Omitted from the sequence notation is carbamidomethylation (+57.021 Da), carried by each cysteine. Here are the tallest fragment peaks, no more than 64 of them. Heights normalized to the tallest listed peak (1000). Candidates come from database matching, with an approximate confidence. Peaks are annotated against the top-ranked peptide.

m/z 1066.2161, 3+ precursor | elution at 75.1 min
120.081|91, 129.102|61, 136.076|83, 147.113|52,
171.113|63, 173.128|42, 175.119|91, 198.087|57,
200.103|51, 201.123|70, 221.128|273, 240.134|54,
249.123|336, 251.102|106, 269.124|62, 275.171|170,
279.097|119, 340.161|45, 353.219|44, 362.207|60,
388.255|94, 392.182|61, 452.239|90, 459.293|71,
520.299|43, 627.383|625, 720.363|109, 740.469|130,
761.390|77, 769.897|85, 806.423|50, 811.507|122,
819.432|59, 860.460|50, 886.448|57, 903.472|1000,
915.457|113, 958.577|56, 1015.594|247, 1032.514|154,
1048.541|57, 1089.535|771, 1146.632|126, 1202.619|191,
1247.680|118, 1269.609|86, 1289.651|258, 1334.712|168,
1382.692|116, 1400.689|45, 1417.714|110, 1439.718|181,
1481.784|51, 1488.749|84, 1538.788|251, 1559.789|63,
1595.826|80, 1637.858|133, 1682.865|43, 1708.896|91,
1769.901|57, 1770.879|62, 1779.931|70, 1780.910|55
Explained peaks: 136.076: imm Y; 171.113: int. IG; 173.128: int. LS-CO; 175.119: y1; 200.103: int. AQ; 201.123: int. LS; 251.102: a2; 279.097: b2; 392.182: b3; 452.239: y8++; 720.363: b14++; 769.897: b15++; 806.423: y7; 819.432: b16++; 886.448: y8-NH3; 903.472: y8; 915.457: b8; 1032.514: y9; 1089.535: y10; 1202.619: y11; 1269.609: b12; 1289.651: y12; 1382.692: b13; 1400.689: y13-NH3; 1417.714: y13; 1439.718: b14; 1488.749: y14; 1538.788: b15; 1559.789: y15; 1637.858: b16; 1708.896: b17; 1779.931: b18
Proposed peptides: {"DYLSSLVHPGEAIGVVAAQSIGEPGTQMTLR": "high, 99%"}
Modified residues: none
Calculated monoisotopic mass: 3195.6234 Da
Error: +1.0 ppm
Matched intensity: 57%
Bond coverage: 17 of 30
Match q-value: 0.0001
Precursor neutral mass: 3195.626 Da
Stretches of unproven order: D1-Y2, S4-H8, P9-A12, G25-L30

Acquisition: Sample conditions: organism: Metallosphaera javensis; material: whole cells; treatment: none (host monoculture). Proteins were subjected to digestion with trypsin. How were the spectra acquired? On Orbitrap Exploris 480, using HCD.